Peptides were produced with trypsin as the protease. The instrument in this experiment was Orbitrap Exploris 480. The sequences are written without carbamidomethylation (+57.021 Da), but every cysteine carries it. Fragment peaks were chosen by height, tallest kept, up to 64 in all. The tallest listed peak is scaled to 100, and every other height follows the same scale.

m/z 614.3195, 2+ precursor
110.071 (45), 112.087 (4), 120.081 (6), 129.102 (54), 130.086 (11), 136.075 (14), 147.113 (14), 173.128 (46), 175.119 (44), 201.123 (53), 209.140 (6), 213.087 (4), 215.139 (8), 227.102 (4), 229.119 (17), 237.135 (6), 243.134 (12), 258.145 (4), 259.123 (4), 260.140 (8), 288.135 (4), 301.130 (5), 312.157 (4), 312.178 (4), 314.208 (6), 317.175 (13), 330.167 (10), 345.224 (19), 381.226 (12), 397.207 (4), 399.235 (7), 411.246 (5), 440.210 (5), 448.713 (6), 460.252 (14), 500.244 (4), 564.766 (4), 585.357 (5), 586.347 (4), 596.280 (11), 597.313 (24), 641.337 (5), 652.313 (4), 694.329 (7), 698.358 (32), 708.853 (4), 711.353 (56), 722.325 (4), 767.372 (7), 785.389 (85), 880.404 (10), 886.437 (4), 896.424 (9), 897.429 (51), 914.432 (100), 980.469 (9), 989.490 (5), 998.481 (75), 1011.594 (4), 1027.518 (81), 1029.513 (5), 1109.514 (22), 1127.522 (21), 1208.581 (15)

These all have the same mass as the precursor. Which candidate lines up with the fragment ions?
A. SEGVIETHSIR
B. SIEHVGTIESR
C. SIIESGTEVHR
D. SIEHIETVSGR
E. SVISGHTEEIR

SIIESGTEVHR, option C.

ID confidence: 99%
Marked peaks:
110.071 imm(H)
112.087 imm(R-NH3)
173.128 a(2)+
175.119 y(1)+
201.123 b(2)+
209.140 internal VH-CO
215.139 internal IE-CO
229.119 internal EV
237.135 internal VH
243.134 internal IE
312.157 internal IES-H2O
312.178 y(2)+
314.208 b(3)+
330.167 internal IES
411.246 y(3)+
448.713 y(8)-H2O++
641.337 y(5)+
698.358 y(6)+
767.372 y(7)-H2O+
785.389 y(7)+
896.424 y(8)-H2O+
914.432 y(8)+
1027.518 y(9)+